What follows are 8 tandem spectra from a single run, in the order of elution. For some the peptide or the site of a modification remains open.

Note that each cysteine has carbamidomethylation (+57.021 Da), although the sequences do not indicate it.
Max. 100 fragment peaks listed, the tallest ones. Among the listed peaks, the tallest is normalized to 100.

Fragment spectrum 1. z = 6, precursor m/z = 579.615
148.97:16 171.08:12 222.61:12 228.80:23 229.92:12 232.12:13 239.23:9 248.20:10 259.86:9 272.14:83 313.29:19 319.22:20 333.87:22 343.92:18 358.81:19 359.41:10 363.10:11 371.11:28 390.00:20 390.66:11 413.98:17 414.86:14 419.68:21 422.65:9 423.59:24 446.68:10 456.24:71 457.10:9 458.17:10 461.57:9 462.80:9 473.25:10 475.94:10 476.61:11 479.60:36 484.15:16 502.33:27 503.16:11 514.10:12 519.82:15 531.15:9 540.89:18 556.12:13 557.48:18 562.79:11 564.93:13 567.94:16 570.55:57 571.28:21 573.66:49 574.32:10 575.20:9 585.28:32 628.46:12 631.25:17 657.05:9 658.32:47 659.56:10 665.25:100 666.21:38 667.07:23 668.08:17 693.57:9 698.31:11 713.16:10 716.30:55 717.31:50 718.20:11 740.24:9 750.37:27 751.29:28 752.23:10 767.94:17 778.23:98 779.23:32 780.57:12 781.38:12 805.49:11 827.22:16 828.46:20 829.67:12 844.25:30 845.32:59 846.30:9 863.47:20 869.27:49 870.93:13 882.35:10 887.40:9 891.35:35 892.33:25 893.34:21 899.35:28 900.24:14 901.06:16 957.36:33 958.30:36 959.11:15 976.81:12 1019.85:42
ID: none found
Neutral mass: 3471.646 Da

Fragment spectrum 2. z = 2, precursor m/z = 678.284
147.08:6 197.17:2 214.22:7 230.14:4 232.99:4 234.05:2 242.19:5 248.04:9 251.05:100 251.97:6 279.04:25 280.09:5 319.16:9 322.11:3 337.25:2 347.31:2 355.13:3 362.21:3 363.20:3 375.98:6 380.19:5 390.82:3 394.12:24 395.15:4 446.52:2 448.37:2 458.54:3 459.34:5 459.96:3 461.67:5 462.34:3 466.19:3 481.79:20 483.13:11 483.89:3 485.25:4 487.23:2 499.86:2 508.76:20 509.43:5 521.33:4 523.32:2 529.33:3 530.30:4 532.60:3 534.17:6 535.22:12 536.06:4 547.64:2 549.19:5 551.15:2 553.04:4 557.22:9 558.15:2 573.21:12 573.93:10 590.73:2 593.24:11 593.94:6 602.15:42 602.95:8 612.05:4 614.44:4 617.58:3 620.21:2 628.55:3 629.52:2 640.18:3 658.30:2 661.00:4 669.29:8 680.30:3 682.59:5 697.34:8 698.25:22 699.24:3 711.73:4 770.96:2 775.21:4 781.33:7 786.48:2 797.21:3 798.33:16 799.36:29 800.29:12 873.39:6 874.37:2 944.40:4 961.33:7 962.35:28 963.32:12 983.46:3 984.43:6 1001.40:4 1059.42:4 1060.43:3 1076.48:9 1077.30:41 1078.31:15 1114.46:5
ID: DYDYTYSQ[Deamidated]ATK
Confidence: 99%
Mods: deamidation on Q8
Matched intensity: 54%
Species: Filifactor alocis
Neutral mass: 1354.553 Da
Assigned peaks: y1 147.08, y2 248.04, y3 319.16, y5 535.22, y6 698.25, y7 799.36, y8 962.35, y8(2+) 481.79, y9 1077.30, b2 279.04, b3 394.12, b4 557.22, b5 658.30, y2-18 230.14, y6-18 680.30, y7-18 781.33, y8-18 944.40, y9-18 1059.42, b3-18 375.98, b5-18 640.18, a2 251.05, p-18(2+) 669.29, b3 M+1 395.15, y5 M+1 536.06, b4 M+1 558.15, y6 M+1 699.24, y7 M+1 800.29, y8 M+1 963.32, y9 M+1 1078.31

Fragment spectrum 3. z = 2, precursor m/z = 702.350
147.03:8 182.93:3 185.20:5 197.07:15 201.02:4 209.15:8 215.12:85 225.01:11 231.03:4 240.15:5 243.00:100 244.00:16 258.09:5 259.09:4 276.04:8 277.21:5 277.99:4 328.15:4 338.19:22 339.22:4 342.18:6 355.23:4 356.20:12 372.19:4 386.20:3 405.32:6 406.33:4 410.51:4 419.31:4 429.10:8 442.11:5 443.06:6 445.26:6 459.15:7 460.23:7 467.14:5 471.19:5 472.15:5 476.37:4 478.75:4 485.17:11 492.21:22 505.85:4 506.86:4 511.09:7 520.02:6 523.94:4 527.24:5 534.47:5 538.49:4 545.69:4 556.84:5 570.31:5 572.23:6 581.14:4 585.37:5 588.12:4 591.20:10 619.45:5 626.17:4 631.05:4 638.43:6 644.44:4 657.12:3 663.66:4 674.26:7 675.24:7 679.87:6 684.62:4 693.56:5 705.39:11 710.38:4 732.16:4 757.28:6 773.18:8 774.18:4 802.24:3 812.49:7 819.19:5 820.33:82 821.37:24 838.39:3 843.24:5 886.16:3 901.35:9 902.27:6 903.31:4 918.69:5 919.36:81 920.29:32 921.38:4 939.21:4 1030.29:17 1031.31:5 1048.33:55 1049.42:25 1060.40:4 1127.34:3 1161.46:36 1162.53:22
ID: EILEVN[Deamidated]NVSEEK
Confidence: 85%
Competing matches: EILEVNN[Deamidated]VSEEK, 10%
Mods: deamidation on N6
Matched intensity: 65%
Species: Filifactor alocis
Neutral mass: 1402.685 Da
Assigned peaks (first sequence): y1 147.03, y2 276.04, y4 492.21, y5 591.20, y6 705.39, y7 820.33, y8 919.36, y9 1048.33, y10 1161.46, b2 243.00, b3 356.20, b4 485.17, y2-18 258.09, y7-18 802.24, y8-18 901.35, y9-18 1030.29, b2-18 225.01, b3-18 338.19, b4-18 467.14, a2 215.12, a3 328.15, y7 M+1 821.37, y8 M+1 920.29, y9 M+1 1049.42, y10 M+1 1162.53

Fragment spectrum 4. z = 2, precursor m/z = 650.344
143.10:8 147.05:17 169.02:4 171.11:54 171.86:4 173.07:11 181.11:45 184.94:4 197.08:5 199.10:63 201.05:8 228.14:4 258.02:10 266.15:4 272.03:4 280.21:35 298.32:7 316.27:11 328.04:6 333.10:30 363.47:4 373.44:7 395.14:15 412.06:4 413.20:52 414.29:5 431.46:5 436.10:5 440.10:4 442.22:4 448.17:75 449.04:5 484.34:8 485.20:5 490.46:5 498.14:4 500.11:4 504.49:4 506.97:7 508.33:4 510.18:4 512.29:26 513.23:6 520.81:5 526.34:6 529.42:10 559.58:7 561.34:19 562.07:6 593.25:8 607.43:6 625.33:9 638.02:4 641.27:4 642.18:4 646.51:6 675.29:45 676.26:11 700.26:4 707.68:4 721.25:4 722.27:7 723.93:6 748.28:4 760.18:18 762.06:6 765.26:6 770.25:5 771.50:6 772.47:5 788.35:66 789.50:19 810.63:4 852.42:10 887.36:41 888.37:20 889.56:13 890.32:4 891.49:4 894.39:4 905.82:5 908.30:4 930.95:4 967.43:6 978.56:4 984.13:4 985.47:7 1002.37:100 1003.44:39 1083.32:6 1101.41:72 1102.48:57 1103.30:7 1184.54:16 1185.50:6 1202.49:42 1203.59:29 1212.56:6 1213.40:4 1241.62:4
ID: PTVDVLNIN[Deamidated]GEK
Confidence: 99%
Mods: deamidation on N9
Matched intensity: 75%
Species: Filifactor alocis
Neutral mass: 1298.673 Da
Assigned peaks: y1 147.05, y3 333.10, y4 448.17, y5 561.34, y6 675.29, y7 788.35, y8 887.36, y9 1002.37, y10 1101.41, y11 1202.49, b2 199.10, b4 413.20, b5 512.29, b6 625.33, b8 852.42, b9 967.43, y2-18 258.02, y7-18 770.25, y9-17 985.47, y11-18 1184.54, b2-18 181.11, b3-18 280.21, b4-18 395.14, b6-18 607.43, b7-18 721.25, b7-17 722.27, a2 171.11, b4 M+1 414.29, y4 M+1 449.04, b5 M+1 513.23, y6 M+1 676.26, y7 M+1 789.50, y8 M+1 888.37, y9 M+1 1003.44, y10 M+1 1102.48, y11 M+1 1203.59

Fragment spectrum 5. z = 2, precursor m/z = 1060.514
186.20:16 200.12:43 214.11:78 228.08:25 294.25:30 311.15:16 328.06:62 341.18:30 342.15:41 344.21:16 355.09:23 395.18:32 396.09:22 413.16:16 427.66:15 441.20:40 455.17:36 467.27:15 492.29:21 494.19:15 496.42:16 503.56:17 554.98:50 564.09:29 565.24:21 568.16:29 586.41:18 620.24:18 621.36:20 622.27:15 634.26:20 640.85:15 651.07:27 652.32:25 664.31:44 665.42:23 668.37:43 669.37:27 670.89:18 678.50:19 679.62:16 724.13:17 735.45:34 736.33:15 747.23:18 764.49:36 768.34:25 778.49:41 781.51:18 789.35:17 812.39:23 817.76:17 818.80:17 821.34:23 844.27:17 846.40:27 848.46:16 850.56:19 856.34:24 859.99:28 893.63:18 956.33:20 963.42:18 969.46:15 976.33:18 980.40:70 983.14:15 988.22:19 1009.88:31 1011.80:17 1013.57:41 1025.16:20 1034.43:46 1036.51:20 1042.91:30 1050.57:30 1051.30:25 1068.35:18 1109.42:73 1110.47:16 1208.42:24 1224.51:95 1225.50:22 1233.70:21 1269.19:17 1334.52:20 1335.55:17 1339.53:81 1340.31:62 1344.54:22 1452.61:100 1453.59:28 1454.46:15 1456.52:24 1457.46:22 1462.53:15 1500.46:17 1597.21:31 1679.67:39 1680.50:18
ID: NVNINLLDN[Deamidated]ESDNPATTFK
Confidence: 95%
Mods: deamidation on N9
Matched intensity: 38%
Species: Filifactor alocis
Neutral mass: 2119.013 Da
Assigned peaks: y2 294.25, y3 395.18, y6 664.31, y7 778.49, y9 980.40, y10 1109.42, y11 1224.51, y12 1339.53, y13 1452.61, y15 1679.67, b2 214.11, b3 328.06, b4 441.20, b6 668.37, b7 781.51, b13 1456.52, y9-17 963.42, b3-17 311.15, a4 413.16, y6 M+1 665.42, y10 M+1 1110.47, y11 M+1 1225.50, y13 M+1 1453.59, b13 M+1 1457.46, y15 M+1 1680.50

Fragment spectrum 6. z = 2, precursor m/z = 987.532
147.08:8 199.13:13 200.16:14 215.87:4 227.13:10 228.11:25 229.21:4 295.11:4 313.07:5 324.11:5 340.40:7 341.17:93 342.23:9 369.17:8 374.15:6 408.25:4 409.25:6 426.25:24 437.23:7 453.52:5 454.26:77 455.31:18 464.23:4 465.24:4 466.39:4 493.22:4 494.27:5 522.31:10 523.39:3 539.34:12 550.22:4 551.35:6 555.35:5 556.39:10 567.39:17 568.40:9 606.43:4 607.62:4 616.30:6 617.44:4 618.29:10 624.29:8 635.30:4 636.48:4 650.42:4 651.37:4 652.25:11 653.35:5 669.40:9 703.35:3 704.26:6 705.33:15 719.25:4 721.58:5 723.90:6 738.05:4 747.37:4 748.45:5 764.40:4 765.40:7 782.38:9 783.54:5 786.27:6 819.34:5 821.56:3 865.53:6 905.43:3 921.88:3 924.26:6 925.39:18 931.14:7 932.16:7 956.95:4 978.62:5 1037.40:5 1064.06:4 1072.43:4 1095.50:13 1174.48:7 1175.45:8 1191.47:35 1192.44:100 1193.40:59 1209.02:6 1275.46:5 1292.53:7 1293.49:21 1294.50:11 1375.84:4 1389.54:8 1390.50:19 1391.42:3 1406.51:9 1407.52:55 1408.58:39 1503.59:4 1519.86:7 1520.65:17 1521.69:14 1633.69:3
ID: LINLINTPGLGYSEN[Deamidated]LNK
Confidence: 80%
Competing matches: LINLINTPGLGYSENLN[Deamidated]K, 15%
Species: Filifactor alocis
Neutral mass: 1973.049 Da
Assigned peaks (first sequence): y1 147.08, y3 374.15, y5 618.29, y6 705.33, y8 925.39, y10 1095.50, y11 1192.44, y12 1293.49, y13 1407.52, y13(2+) 704.26, y14 1520.65, y17(2+) 931.14, b2 227.13, b3 341.17, b4 454.26, b5 567.39, b7 782.38, y11-18 1174.48, y11-17 1175.45, y13-18 1389.54, b3-17 324.11, b4-17 437.23, b5-17 550.22, b7-18 764.40, b7-17 765.40, a2 199.13, a4 426.25, a5 539.34, p-18(2+) 978.62, b4 M+1 455.31, b7 M+1 783.54, y11 M+1 1193.40, y12 M+1 1294.50, y13 M+1 1408.58, y14 M+1 1521.69

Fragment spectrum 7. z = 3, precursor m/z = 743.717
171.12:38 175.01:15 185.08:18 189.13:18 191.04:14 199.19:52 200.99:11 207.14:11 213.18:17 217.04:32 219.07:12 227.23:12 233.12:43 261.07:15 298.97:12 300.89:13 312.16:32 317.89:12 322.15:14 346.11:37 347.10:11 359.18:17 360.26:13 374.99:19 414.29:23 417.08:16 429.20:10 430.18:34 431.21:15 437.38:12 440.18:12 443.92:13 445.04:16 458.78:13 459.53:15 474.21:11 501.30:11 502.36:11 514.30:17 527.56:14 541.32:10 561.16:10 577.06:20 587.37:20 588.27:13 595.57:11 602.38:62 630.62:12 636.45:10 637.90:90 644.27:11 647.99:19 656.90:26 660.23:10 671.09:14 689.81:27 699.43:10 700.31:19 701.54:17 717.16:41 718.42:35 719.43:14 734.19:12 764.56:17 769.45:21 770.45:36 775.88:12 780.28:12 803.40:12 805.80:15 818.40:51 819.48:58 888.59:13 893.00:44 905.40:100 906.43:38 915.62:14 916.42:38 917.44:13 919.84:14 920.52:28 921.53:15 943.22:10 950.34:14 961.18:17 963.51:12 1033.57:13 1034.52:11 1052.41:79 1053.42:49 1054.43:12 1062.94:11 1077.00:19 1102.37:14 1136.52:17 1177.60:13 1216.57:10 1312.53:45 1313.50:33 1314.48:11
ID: VVIFGAGTGNPYFSTDTAAALR picked at isotope +1
Confidence: 98%
Mods: none
Matched intensity: 38%
Species: Filifactor alocis
Neutral mass: 2228.129 Da (M+1 peak)
Assigned peaks: y1 175.01, y3 359.18, y4 430.18, y5 501.30, y6 602.38, y7 717.16, y8 818.40, y9 905.40, y10 1052.41, y12 1312.53, y12(2+) 656.90, b2 199.19, b3 312.16, b6 587.37, b7 644.27, b10 916.42, y7-17 700.31, a2 171.12, y9 M+1 906.43, b10 M+1 917.44, y10 M+1 1053.42, y12 M+1 1313.50

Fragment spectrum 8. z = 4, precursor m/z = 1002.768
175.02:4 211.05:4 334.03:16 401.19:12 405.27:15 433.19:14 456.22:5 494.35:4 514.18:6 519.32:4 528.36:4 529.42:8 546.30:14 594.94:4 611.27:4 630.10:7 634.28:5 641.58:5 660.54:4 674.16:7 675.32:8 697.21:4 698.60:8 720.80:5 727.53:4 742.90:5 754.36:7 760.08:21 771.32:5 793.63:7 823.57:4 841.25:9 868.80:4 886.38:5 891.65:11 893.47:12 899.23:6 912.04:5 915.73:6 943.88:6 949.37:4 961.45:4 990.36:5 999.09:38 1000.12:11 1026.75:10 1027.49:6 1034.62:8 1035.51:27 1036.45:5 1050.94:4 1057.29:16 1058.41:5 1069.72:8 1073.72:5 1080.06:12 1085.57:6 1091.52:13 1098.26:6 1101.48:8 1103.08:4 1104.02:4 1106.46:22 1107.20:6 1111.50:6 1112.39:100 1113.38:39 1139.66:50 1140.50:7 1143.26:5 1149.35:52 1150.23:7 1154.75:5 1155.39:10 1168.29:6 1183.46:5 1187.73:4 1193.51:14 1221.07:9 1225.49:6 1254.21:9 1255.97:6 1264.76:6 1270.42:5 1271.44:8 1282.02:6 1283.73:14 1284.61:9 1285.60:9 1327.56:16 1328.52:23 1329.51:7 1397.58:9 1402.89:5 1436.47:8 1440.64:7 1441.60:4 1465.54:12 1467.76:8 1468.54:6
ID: FADVLQPGNHGTTYGGN[Deamidated]PIATNTAAAALTAIIENKLPER
Confidence: 40%
Competing matches: FADVLQPGNHGTTYGGNPIATNTAAAALTAIIEN[Deamidated]KLPER, 25%; FADVLQPGN[Deamidated]HGTTYGGNPIATNTAAAALTAIIENKLPER, 15%; FADVLQ[Deamidated]PGNHGTTYGGNPIATNTAAAALTAIIENKLPER, 5%
Species: Filifactor alocis
Neutral mass: 4007.043 Da
Assigned peaks (first sequence): y1 175.02, y3 401.19, y11 1283.73, y13 1467.76, y16(2+) 841.25, y17(2+) 891.65, y19(2+) 999.09, y20(2+) 1034.62, y21(2+) 1091.52, y22(2+) 1139.66, y22(3+) 760.08, y25(2+) 1254.21, y29(2+) 1465.54, y32(3+) 1080.06, y33(3+) 1112.39, b3 334.03, b4 433.19, b5 546.30, b7 771.32, b21(2+) 1057.29, b26(2+) 1271.44, b5-18 528.36, a4 405.27, y11 M+1 1284.61

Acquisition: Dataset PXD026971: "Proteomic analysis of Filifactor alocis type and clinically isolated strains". This sample is of Filifactor alocis origin. Recorded for this sample: material: cells; medium: fastidious anaerobe agar; time: 3 days; extract: tryptic digest (PreOmics iST). The digestion used trypsin. Note that the data were acquired on Orbitrap Fusion with HCD fragmentation. Fragment masses are of low resolution, good to about 0.5 m/z.